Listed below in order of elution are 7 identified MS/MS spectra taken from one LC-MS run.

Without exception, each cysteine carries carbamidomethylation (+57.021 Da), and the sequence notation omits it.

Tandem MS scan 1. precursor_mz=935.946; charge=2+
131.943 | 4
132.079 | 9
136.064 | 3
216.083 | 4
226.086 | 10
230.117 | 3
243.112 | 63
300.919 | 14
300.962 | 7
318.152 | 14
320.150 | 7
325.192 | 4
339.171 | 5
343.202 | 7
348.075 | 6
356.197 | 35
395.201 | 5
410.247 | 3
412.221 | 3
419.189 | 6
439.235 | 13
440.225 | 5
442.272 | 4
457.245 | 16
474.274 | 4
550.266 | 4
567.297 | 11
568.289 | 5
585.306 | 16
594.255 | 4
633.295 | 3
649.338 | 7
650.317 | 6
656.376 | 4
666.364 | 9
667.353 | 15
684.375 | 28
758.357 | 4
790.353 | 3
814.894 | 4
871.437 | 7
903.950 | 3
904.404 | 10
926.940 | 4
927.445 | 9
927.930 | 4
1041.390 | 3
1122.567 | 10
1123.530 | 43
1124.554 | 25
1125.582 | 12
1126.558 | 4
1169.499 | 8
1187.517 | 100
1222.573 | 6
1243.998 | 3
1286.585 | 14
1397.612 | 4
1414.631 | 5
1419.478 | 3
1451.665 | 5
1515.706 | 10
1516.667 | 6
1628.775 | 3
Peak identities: y3 at 395.201; y6 at 790.353; y7 at 904.404; y10 at 1187.517; y10(2+) at 594.255; y11 at 1286.585; y12 at 1414.631; y13 at 1515.706; y13(2+) at 758.357; y14 at 1628.775; y14(2+) at 814.894; b2 at 243.112; b3 at 356.197; b4 at 457.245; b5 at 585.306; b6 at 684.375; y10-H2O at 1169.499; y12-NH3 at 1397.612; b2-NH3 at 226.086; b3-NH3 at 339.171; b4-H2O at 439.235; b4-NH3 at 440.225; b5-H2O at 567.297; b6-H2O at 666.364; b6-NH3 at 667.353; a6 at 656.376; p-CH4SO(2+) at 903.950; p-H2O(2+) at 926.940; internal TQ at 230.117; internal QVP at 325.192; internal QLT at 343.202; internal LTQV at 442.272; p-H2O(2+)+i at 927.445
Proposed peptide: NQLTQVPADNHEETM(ox)K
Match probability: 0.90
Competing matches: none in contention
Formula: C76H123N23O30S
Share of listed intensity explained: 65%
Bonds covered: 8 of 15
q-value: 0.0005
Source protein: LemA family protein (CKN69_08960, A0A2R7ZW57)

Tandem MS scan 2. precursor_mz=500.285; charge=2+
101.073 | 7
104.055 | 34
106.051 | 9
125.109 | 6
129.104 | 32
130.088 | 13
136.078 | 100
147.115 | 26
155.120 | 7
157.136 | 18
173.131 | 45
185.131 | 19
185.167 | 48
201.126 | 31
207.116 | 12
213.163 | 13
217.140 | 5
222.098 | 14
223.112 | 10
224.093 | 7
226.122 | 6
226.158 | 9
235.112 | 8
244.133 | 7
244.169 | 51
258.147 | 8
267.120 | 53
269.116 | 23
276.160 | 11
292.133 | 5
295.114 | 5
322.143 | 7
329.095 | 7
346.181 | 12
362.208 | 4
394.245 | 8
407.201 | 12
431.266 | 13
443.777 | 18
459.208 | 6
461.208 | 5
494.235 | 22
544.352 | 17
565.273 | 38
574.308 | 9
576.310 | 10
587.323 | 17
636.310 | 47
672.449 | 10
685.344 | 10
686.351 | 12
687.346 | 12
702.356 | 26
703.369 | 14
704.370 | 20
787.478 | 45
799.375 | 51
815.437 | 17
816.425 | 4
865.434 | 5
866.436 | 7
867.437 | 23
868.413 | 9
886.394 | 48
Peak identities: y1 at 147.115; y4 at 362.208; y7 at 587.323; y8 at 702.356; y9 at 815.437; b2 at 185.131; y1-H2O at 129.104; y1-NH3 at 130.088; y3-NH3 at 258.147; a2 at 157.136
Proposed peptide: IAIDGPASAGK
Match probability: 0.90
Competing matches: none in contention
Formula: C43H74N12O15
Share of listed intensity explained: 15%
Bonds covered: 5 of 10
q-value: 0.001
Likely also present: IVDKIGNLK [z=2] - b2 at 213.163; y4 at 431.266; y5 at 544.352; y6 at 672.449; y7 at 787.478

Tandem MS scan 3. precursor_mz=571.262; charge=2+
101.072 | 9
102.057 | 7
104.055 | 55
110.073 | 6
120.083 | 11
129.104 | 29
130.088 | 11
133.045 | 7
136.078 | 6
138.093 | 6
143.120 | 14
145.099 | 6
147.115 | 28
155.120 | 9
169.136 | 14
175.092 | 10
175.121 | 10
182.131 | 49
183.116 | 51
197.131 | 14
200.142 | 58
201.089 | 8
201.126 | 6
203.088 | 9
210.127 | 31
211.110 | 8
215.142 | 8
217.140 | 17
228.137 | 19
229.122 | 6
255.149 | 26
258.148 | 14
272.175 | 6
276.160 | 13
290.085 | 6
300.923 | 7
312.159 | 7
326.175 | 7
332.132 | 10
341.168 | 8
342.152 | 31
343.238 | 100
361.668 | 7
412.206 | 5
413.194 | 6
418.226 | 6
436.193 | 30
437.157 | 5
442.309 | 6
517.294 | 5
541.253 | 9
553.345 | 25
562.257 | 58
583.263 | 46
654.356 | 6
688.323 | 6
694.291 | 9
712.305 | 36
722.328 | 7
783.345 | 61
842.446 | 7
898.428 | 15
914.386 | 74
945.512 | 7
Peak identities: y1 at 147.115; y2 at 276.160; y3 at 436.193; y4 at 583.263; y5 at 712.305; y6 at 783.345; y7 at 914.386; b2 at 228.137; y1-H2O at 129.104; y1-NH3 at 130.088; y2-H2O at 258.148; y5-H2O at 694.291; b2-H2O at 210.127; b2-NH3 at 211.110; b3-H2O at 341.168; b3-NH3 at 342.152; b4-H2O at 412.206; b4-NH3 at 413.194; b5-H2O at 541.253; b6-H2O at 688.323; a1 at 101.072; a2 at 200.142; p-H2O(2+) at 562.257; internal MA-CO at 175.092; internal AE at 201.089; internal MA at 203.088; internal CE at 290.085; internal MAE at 332.132; internal EFC at 437.157; imm. E at 102.057; imm. M at 104.055; imm. F at 120.083; imm. C(cam) at 133.045
Proposed peptide: QVMAEFCEK
Match probability: 0.99
Competing matches: none in contention
Formula: C48H76N12O16S2
Share of listed intensity explained: 61%
Bonds covered: 7 of 8
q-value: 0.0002
Source protein: Cytidine deaminase (CKN69_09740, A0A5F0MD99)
Likely also present: MIDEHVGWR [z=2] - y1 at 175.121; y3 at 418.226; y4 at 517.294; y5 at 654.356; y7 at 898.428

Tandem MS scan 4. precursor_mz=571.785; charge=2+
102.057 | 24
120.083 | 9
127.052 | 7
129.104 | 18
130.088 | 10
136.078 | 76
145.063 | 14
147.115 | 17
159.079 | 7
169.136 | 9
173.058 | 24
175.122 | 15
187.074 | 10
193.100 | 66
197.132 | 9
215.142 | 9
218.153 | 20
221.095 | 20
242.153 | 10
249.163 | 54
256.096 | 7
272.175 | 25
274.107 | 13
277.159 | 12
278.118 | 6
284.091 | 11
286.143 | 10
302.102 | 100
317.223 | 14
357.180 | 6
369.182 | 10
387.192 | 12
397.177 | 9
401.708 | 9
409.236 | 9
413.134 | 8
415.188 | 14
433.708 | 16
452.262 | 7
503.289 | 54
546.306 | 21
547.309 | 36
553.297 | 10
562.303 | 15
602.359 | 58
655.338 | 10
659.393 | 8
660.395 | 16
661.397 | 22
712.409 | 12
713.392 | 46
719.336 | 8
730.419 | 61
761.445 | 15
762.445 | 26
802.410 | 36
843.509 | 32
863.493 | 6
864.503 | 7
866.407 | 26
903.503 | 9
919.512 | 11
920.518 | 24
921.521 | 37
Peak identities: y1 at 175.122; y2 at 272.175; y3 at 409.236; y5 at 719.336; y6 at 866.407; y6(2+) at 433.708; b2 at 277.159; y5-CH4SO at 655.338; y6-CH4SO at 802.410; y6-CH4SO(2+) at 401.708; a2 at 249.163; imm. F at 120.083; imm. Y at 136.078
Proposed peptide: YIFM(ox)YHPR
Match probability: 0.99
Competing matches: none in contention
Formula: C55H75N13O12S
Share of listed intensity explained: 23%
Bonds covered: 5 of 7
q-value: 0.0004
Source protein: Arginine deiminase (arcA, A0AAW8RAT9)

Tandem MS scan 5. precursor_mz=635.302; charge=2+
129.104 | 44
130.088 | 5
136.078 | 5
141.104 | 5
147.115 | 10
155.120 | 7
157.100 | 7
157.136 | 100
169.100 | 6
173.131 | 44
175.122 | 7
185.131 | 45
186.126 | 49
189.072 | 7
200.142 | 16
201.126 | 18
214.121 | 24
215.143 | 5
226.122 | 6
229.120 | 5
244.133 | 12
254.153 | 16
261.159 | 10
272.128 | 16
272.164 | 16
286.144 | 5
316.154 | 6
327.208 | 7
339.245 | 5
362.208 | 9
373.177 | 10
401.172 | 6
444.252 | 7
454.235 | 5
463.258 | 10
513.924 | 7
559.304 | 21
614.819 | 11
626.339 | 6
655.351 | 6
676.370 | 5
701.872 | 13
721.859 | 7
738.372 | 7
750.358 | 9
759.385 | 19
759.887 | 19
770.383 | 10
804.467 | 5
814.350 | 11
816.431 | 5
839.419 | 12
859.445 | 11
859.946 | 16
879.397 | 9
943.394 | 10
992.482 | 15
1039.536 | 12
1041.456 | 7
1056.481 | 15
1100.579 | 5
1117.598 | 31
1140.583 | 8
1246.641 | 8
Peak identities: y1 at 175.122; y6 at 814.350; y7 at 943.394; y8 at 1056.481; b2 at 214.121; b3 at 327.208; y7-CH4SO at 879.397; y8-CH4SO at 992.482; a2 at 186.126; imm. Y at 136.078
Proposed peptide: NVLEYDDVM(ox)R
Match probability: 0.90
Competing matches: none in contention
Formula: C53H84N14O20S
Share of listed intensity explained: 18%
Bonds covered: 4 of 9
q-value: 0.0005
Likely also present: ALSIDGVEPTDKNVTTNK [z=3] - y1 at 147.115; b2 at 185.131; y2 at 261.159; b3 at 272.164; y3 at 362.208; y4 at 463.258; y6 at 676.370; y7 at 804.467; y10 at 1117.598; y11 at 1246.641

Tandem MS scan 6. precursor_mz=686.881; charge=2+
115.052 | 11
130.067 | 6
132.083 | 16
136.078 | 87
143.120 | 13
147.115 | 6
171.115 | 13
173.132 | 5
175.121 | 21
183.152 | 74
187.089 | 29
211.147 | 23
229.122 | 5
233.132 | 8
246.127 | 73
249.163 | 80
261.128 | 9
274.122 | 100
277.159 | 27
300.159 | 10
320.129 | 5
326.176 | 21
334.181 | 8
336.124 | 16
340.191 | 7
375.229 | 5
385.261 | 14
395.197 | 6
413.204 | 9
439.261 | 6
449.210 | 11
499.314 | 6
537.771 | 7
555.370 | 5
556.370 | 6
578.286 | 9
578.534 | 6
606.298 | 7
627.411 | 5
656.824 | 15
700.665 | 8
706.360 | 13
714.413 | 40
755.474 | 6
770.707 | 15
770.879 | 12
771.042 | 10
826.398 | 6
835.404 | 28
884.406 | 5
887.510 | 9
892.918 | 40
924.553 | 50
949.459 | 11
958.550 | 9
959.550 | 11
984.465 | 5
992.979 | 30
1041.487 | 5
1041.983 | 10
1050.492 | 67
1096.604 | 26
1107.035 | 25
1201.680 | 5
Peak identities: y1 at 147.115; y3 at 375.229; y6 at 714.413; y8 at 924.553; y10 at 1096.604; b2 at 277.159; b3 at 334.181; b4 at 449.210; a2 at 249.163; internal DPL at 326.176; internal YGD at 336.124; internal LPE at 340.191; internal PEIV at 439.261; imm. Y at 136.078
Proposed peptide: LYGDPLPEIVEK
Match probability: 0.99
Competing matches: none in contention
Formula: C64H101N13O20
Share of listed intensity explained: 31%
Bonds covered: 6 of 11
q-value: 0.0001
Source protein: DNA polymerase III PolC-type (polC, A0AAW8RE42)

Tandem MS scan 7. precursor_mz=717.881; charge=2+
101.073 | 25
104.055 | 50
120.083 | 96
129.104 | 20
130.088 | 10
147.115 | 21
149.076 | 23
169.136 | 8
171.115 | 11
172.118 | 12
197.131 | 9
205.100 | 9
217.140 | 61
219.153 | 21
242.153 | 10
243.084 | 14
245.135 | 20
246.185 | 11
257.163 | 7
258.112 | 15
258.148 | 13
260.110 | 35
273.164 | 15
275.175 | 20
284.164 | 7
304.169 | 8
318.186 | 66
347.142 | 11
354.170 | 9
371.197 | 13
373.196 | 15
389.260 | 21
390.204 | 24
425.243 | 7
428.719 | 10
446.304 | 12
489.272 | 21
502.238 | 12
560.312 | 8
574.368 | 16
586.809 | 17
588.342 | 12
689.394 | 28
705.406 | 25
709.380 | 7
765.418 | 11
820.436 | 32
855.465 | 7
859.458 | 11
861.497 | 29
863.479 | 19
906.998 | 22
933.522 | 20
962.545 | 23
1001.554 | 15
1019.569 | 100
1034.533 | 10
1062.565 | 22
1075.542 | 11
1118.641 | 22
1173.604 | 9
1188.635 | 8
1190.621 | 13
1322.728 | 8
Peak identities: y1 at 147.115; y2 at 275.175; y3 at 390.204; y4 at 489.272; y5 at 588.342; y6 at 689.394; y7 at 820.436; y8 at 933.522; y9 at 1062.565; y10 at 1190.621; b2 at 245.135; b3 at 373.196; b4 at 502.238; y1-H2O at 129.104; y1-NH3 at 130.088; y2-H2O at 257.163; y2-NH3 at 258.148; y10-NH3 at 1173.604; y10-H2O(2+) at 586.809; a2 at 217.140; internal LQE at 371.197; imm. Q at 101.073; imm. M at 104.055
Proposed peptide: MLQELMTVVDQK
Match probability: 0.99
Competing matches: none in contention
Formula: C61H107N15O20S2
Share of listed intensity explained: 38%
Bonds covered: 10 of 11
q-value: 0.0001
Source protein: Dihydroorotate dehydrogenase B (NAD(+)), electron transfer subunit (pyrK, A0AAW8R9R8)
Likely also present: IGFVGTGVMGASIVK [z=2] - b2 at 171.115; y2 at 246.185; b3 at 318.186; y4 at 446.304; y6 at 574.368; y7 at 705.406; y9 at 861.497; y10 at 962.545; y11 at 1019.569; y12 at 1118.641; y14 at 1322.728

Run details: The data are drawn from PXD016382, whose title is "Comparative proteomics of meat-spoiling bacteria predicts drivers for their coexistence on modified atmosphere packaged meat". Sample details: material: bacterial cells; medium: meat simulation medium; time: exponential growth phase. Proteolysis was carried out with trypsin. Mass spectrometer: Q Exactive HF-X. Fragmentation method: HCD.